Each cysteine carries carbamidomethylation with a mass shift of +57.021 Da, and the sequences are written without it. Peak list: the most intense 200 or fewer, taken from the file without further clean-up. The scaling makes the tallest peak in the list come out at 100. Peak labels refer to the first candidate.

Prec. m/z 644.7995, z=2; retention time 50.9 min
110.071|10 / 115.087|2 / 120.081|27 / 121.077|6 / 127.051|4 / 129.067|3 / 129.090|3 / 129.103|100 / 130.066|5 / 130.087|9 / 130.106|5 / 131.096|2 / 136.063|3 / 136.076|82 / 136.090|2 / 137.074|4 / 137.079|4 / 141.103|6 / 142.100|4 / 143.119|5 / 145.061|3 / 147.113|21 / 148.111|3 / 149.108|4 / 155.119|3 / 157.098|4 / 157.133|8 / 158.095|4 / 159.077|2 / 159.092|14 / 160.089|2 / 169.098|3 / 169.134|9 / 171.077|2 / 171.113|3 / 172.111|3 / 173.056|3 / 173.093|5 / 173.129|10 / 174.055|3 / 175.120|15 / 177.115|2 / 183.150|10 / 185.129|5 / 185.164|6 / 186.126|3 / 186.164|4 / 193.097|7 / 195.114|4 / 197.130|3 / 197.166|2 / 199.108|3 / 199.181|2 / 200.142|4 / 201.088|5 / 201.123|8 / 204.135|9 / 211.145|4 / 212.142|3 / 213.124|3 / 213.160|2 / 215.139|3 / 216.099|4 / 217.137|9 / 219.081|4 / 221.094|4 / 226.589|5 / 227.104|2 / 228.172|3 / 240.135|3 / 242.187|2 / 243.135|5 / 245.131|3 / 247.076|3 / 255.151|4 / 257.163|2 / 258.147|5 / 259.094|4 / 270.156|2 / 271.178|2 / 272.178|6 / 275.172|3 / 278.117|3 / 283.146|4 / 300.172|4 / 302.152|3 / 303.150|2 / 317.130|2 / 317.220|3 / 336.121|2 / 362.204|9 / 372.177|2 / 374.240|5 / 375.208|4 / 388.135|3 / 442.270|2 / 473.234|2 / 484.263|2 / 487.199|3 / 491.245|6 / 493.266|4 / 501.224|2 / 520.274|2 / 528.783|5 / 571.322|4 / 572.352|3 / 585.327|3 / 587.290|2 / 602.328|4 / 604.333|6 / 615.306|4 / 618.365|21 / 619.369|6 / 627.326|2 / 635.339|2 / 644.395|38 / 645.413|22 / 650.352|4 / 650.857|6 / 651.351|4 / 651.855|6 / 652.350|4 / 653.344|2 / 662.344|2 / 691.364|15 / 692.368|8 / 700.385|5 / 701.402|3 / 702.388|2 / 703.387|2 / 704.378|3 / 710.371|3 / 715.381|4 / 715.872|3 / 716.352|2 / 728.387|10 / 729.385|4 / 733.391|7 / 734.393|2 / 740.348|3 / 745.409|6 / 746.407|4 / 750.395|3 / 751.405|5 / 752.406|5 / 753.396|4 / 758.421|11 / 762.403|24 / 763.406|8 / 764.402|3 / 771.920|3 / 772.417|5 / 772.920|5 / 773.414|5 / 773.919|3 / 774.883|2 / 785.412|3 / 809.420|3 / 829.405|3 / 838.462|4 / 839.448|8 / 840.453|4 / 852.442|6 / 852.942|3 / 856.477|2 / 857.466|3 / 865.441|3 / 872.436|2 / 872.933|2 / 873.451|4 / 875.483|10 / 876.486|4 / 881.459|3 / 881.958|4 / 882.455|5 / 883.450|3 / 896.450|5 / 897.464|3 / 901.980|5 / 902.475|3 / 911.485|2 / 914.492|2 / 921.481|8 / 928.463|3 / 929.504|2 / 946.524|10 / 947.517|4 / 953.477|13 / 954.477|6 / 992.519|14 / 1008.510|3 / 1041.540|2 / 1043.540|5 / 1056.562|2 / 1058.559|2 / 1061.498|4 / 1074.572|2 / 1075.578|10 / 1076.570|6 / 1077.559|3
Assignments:
- 147.11: y1
- 204.14: y2
- 317.22: y3
- 374.24: y4
- 618.37: y6
- 733.39: y7
- 896.45: y8
- 953.48: y9
- 173.06: b2
- 336.12: b3
- 129.10: y1-H2O
- 130.09: y1-NH3
- 186.13: y2-H2O
- 715.38: y7-H2O
- 145.06: a2
- 302.15: int. PFG
- 120.08: immonium F
- 136.08: immonium Y
- 130.11: y1-H2O M+1
- 137.08: immonium Y M+1
- 619.37: y6 M+1
- 734.39: y7 M+1
- 954.48: y9 M+1
Rank 1: GDYGYDPFGLGK
Probability correct: 99%
Close rivals: none in contention
PTMs: none
Error: +5.6 ppm
Explained intensity: 29%
Termini: one end was not made by the enzyme
Residues whose order the peaks leave open: G1-D2, P7-F8

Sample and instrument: Sample origin: Arabidopsis thaliana. The sample: strain: Col-0; genotype: wild type; treatment: 15N metabolic labelling. enzyme=trypsin. These are HCD spectra acquired on Orbitrap Exploris 240.